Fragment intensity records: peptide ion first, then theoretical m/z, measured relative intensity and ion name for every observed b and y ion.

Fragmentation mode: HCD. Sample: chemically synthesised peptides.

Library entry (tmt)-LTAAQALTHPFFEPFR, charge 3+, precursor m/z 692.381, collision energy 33
175.119 | 15% "y1"
343.254 | 8% "b1"
419.240 | 30% "y3"
444.302 | 4% "b2"
470.240 | 22% "y7 2+"
515.339 | 10% "b3"
538.769 | 15% "y8 2+"
548.283 | 6% "y4"
568.835 | 21% "b9 2+"
586.376 | 16% "b4"
589.293 | 3% "y9 2+"
617.361 | 1% "b10 2+"
645.835 | 2% "y10 2+"
681.354 | 2% "y11 2+"
690.896 | 4% "b11 2+"
695.351 | 15% "y5"
714.435 | 22% "b5"
764.430 | 4% "b12 2+"
785.472 | 36% "b6"
828.951 | 11% "b13 2+"
842.420 | 12% "y6"
866.944 | 2% "y15 2+"
898.556 | 19% "b7"
939.472 | 100% "y7"
951.012 | 1% "b15 2+"
999.604 | 29% "b8"
1076.531 | 9% "y8"
1136.662 | 2% "b9"
1177.579 | 5% "y9"
1290.663 | 1% "y10"

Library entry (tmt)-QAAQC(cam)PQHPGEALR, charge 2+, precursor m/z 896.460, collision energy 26
175.119 | 31% "y1"
358.229 | 42% "b1"
359.240 | 27% "y3"
429.266 | 25% "b2"
500.303 | 36% "b3"
628.362 | 47% "b4"
642.357 | 100% "y6"
779.416 | 21% "y7"
788.392 | 59% "b5"
1004.527 | 58% "y9"
1013.504 | 14% "b7"
1150.562 | 74% "b8"
1164.558 | 34% "y10"
1292.616 | 28% "y11"
1363.654 | 25% "y12"
1433.679 | 11% "b11"
1434.691 | 45% "y13"
1617.801 | 18% "b13"

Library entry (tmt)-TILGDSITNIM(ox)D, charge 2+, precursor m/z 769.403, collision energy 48
281.080 | 22% "y2"
331.218 | 100% "b1"
394.164 | 2% "y3"
444.302 | 81% "b2"
557.386 | 35% "b3"
614.407 | 18% "b4"
729.434 | 99% "b5"
816.466 | 50% "b6"
929.551 | 6% "b7"
1030.598 | 2% "b8"

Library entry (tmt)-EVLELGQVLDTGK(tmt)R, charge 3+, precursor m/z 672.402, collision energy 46
175.119 | 37% "y1"
295.203 | 3% "y3 2+"
345.727 | 53% "y4 2+"
359.213 | 86% "b1"
403.240 | 2% "y5 2+"
458.281 | 75% "b2"
459.782 | 2% "y6 2+"
509.316 | 2% "y7 2+"
571.365 | 57% "b3"
589.398 | 5% "y3"
601.856 | 4% "y9 2+"
658.398 | 4% "y10 2+"
690.446 | 39% "y4"
700.408 | 100% "b4"
722.920 | 1% "y11 2+"
779.462 | 2% "y12 2+"
805.473 | 8% "y5"
813.492 | 18% "b5"
828.996 | 1% "y13 2+"
870.513 | 21% "b6"
918.557 | 8% "y6"
998.572 | 13% "b7"
1017.625 | 5% "y7"
1097.640 | 2% "b8"
1145.684 | 2% "y8"
1202.705 | 11% "y9"
1315.790 | 4% "y10"
1325.751 | 1% "b10"

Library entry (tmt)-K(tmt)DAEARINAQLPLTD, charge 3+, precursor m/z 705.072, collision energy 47
134.045 | 30% "y1"
235.092 | 78% "y2"
294.218 | 12% "b1 2+"
348.177 | 5% "y3"
351.731 | 100% "b2 2+"
387.250 | 12% "b3 2+"
445.229 | 9% "y4"
451.771 | 55% "b4 2+"
487.290 | 32% "b5 2+"
565.340 | 24% "b6 2+"
587.428 | 19% "b1"
678.904 | 45% "b8 2+"
702.455 | 51% "b2"
714.422 | 36% "b9 2+"
773.492 | 9% "b3"
778.451 | 57% "b10 2+"
834.994 | 4% "b11 2+"
902.535 | 24% "b4"
973.572 | 9% "b5"
1140.637 | 3% "y10"

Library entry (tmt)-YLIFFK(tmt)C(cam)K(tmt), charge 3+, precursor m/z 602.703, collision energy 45
376.276 | 25% "y1"
393.234 | 100% "b1"
447.286 | 3% "y3 2+"
506.318 | 87% "b2"
520.820 | 6% "y4 2+"
536.306 | 45% "y2"
594.354 | 10% "y5 2+"
619.402 | 50% "b3"
635.902 | 2% "b6 2+"
650.896 | 6% "y6 2+"
707.438 | 5% "y7 2+"
766.470 | 27% "b4"
893.564 | 7% "y3"
913.539 | 9% "b5"
1040.633 | 7% "y4"
1187.701 | 8% "y5"
1300.785 | 2% "y6"

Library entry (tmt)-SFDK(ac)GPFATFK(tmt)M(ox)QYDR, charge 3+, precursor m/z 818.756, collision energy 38
175.119 | 100% "y1"
290.146 | 6% "y2"
317.202 | 30% "b1"
375.205 | 5% "b4 2+"
403.716 | 15% "b5 2+"
452.242 | 5% "b6 2+"
453.209 | 7% "y3"
464.271 | 10% "b2"
525.777 | 2% "b7 2+"
543.284 | 1% "y6 2+"
561.295 | 2% "b8 2+"
579.298 | 83% "b3"
581.268 | 10% "y4"
728.303 | 1% "y5"
749.403 | 24% "b4"
806.425 | 55% "b5"
863.982 | 7% "b11 2+"
938.485 | 2% "y13 2+"
1050.546 | 6% "b7"
1121.583 | 5% "b8"
1140.574 | 2% "b15 2+"
1222.631 | 3% "b9"
1369.699 | 2% "b10"